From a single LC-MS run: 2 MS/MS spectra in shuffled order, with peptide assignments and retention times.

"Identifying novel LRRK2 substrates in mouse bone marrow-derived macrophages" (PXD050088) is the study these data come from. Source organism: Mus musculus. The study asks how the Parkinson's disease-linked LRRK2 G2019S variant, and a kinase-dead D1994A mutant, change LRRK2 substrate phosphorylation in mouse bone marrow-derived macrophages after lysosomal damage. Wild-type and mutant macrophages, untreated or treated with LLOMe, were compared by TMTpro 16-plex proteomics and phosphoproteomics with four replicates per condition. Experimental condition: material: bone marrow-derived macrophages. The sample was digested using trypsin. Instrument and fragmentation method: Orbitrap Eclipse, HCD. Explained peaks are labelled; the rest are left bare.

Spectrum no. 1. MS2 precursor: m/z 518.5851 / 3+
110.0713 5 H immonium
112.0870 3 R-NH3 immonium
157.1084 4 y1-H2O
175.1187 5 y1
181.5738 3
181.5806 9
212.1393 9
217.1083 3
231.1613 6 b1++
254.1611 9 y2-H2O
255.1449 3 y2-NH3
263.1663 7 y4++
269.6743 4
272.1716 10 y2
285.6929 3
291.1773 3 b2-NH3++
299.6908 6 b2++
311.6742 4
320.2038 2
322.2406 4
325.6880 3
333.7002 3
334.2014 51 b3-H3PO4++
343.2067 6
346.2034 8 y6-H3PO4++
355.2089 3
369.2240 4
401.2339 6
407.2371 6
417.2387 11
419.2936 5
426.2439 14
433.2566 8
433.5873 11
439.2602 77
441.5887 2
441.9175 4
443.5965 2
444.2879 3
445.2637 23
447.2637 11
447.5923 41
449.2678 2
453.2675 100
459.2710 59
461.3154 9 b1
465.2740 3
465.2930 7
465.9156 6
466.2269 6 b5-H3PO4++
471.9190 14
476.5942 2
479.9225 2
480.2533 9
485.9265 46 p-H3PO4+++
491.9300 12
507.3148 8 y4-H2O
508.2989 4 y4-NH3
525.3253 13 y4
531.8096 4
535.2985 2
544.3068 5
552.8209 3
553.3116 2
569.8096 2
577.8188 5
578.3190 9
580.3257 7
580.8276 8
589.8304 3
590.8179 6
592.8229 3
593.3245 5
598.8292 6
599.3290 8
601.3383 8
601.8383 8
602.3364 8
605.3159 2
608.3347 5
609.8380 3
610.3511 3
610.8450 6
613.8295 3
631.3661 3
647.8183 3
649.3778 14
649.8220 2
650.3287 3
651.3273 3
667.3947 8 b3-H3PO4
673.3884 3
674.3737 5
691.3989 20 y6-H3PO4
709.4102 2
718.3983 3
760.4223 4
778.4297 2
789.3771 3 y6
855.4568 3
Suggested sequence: (tmtpro)-RHS(ph)PS(ph)PRPR
Certainty: secure
Other possibilities: nothing close
tR = 18.5 min

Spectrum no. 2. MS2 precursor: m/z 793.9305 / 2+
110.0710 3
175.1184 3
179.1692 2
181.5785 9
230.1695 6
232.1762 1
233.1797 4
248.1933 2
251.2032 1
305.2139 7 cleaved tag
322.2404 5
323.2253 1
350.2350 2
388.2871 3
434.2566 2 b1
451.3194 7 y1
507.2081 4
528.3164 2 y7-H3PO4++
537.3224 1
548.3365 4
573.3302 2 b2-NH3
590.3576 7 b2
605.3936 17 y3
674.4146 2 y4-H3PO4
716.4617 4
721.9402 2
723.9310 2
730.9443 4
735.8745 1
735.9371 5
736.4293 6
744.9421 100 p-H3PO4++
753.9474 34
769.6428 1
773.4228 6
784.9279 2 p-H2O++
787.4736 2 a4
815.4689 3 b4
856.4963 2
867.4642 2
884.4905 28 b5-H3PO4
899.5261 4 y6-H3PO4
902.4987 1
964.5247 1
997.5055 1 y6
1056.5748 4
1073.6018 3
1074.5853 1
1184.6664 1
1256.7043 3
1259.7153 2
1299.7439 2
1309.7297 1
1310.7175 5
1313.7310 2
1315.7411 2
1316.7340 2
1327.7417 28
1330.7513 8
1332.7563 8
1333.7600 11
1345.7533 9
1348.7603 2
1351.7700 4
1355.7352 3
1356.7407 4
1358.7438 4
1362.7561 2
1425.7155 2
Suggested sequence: (tmtpro)-ERPQS(ph)PGK(tmtpro)
Certainty: secure
Other possibilities: nothing close
tR = 26.2 min